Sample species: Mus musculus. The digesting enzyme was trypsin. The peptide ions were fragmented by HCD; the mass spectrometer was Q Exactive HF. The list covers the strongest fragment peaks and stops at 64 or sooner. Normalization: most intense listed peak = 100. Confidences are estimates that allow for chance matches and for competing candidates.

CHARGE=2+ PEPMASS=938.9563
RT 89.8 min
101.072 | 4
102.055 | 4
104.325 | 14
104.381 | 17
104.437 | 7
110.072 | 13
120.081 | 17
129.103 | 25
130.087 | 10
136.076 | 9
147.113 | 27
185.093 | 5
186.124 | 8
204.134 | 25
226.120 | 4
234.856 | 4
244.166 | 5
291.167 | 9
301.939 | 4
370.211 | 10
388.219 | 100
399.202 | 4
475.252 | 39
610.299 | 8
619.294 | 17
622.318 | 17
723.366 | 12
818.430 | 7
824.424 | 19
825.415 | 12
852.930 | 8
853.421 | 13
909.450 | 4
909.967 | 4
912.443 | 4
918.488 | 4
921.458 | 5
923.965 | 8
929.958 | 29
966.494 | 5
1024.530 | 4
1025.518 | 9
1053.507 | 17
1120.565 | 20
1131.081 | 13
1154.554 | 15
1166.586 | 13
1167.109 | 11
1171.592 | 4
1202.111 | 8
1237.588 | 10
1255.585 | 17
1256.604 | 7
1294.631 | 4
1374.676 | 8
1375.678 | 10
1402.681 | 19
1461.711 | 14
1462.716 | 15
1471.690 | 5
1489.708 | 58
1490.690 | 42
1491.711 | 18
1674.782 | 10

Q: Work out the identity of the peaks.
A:
y1+ 147.11
y2+ 204.13
y3+ 291.17
y4+ 388.22
y5+ 475.25
y6+ 622.32
y7+ 723.37
y8+ 824.42
y10+ 1024.53
y11+ 1171.59
b3+ 399.20
b5+ 619.29
b9+ 1053.51
b10+ 1154.55
b11+ 1255.59
b12+ 1402.68
b13+ 1489.71
y1-H2O+ 129.10
y1-NH3+ 130.09
y2-H2O+ 186.12
y4-H2O+ 370.21
y14-NH3+ 1461.71
b11-H2O+ 1237.59
b13-H2O+ 1471.69
a12+ 1374.68
p-H2O++ 929.96
SP internal 185.09
Imm-E 102.06
Imm-F 120.08
Imm-Y 136.08
a12+ isotope 1375.68
y14-NH3+ isotope 1462.72

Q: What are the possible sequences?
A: [Acetyl]-AERGYSFSLTTFSPSGK - confident, 99%

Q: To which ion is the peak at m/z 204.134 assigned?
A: Identity of m/z 204.134: y2+ - the last 2 residues (GK), charge 1+.

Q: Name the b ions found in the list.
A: b3, b5, b9, b10, b11, b12 and b13.

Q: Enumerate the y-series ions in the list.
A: y1, y2, y3, y4, y5, y6, y7, y8, y10 and y11.

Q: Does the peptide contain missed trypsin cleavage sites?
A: Missed sites: 1, after R3.